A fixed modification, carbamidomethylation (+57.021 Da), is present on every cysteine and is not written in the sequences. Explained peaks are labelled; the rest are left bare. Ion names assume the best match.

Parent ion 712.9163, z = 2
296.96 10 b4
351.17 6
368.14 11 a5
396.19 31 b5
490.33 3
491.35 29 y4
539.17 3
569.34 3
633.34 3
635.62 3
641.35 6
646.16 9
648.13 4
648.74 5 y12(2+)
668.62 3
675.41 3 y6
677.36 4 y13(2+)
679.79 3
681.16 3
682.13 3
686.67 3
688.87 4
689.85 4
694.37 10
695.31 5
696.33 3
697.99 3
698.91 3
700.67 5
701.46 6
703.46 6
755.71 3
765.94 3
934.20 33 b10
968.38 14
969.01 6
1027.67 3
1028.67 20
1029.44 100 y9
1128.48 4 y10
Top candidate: AGPAVPQEAIPLQK(+6)
Confidence: very likely
Calculated mass: 1423.8130 Da
Precursor error: +3.5 ppm
Share of listed intensity explained: 60%
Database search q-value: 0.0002

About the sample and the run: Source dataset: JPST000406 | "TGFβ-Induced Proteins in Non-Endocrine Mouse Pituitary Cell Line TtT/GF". Taxon: Mus musculus. Conditions of this sample: strain: TtT/GF; material: cultured cells; silac mix: vehicle (light) and SB431542 TGFβ receptor I inhibitor (heavy); fraction: fraction 11. The peptides result from digestion with trypsin. The mass spectrometer was LTQ Orbitrap. Fragment tolerance: 0.5 m/z.